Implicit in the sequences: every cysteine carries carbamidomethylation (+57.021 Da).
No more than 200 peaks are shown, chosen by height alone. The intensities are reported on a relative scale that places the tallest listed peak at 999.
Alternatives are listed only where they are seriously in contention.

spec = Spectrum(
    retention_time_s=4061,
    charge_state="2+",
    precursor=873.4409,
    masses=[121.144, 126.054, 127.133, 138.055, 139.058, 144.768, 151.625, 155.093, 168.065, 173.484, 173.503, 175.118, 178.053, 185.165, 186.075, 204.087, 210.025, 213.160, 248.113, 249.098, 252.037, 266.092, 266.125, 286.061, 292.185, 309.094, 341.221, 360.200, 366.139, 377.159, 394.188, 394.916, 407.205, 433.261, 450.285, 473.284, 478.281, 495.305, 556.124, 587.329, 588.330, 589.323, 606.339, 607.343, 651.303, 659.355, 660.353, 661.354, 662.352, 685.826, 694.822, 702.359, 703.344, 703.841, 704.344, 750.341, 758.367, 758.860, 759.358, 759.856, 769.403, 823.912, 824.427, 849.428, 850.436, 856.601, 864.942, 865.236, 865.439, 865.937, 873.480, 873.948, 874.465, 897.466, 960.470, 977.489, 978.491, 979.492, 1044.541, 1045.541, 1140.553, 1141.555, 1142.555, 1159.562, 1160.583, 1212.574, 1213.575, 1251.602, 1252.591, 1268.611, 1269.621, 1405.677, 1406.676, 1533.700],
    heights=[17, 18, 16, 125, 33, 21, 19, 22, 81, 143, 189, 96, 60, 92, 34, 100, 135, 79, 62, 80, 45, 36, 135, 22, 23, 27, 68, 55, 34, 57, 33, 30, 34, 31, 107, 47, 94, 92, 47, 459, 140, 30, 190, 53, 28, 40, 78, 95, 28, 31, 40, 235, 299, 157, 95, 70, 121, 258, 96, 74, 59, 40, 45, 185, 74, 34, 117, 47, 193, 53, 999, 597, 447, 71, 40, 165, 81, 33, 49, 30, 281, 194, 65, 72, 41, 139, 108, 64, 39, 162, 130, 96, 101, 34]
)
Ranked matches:
- VIQHQYQFN[Deamidated]NLGQR (prob. 99%)
Mods: deamidation on N9
Chemical formula: C77H116N24O23
Monoisotopic mass: 1744.8645 Da
Error: +1.6 ppm
Explained intensity: 52%
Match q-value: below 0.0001
Measured neutral mass: 1744.867 Da
Order not fixed by the main ion series: G12-Q13
Fragment assignments:
175.118: y1
360.200: y3
473.284: y4
587.329: y5
702.359: y6
849.428: y7
977.489: y8
1140.553: y9
1268.611: y10
1405.677: y11
703.344: y11++
823.912: y13++
213.160: b2
341.221: b3
478.281: b4
606.339: b5
769.403: b6
897.466: b7
1044.541: b8
1159.562: b9
960.470: y8-NH3
694.822: y11-NH3++
758.860: y12-NH3++
185.165: a2
450.285: a4
864.942: precursor-NH3++
266.125: int(QH)
394.188: int(QHQ)
588.330: y5 isotope
607.343: b5 isotope
703.841: y11++ isotope
704.344: y11++ 2nd isotope
759.358: y12-NH3++ isotope
759.856: y12-NH3++ 2nd isotope
850.436: y7 isotope
865.439: precursor-NH3++ isotope
865.937: precursor-NH3++ 2nd isotope
978.491: y8 isotope
979.492: y8 2nd isotope
1045.541: b8 isotope
1141.555: y9 isotope
1142.555: y9 2nd isotope
1269.621: y10 isotope
1406.676: y11 isotope

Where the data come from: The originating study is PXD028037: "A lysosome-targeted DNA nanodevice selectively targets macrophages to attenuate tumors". Biological source: Mus musculus. Peptides were produced with trypsin as the protease. Recorded with HCD fragmentation (instrument: Orbitrap Fusion Lumos).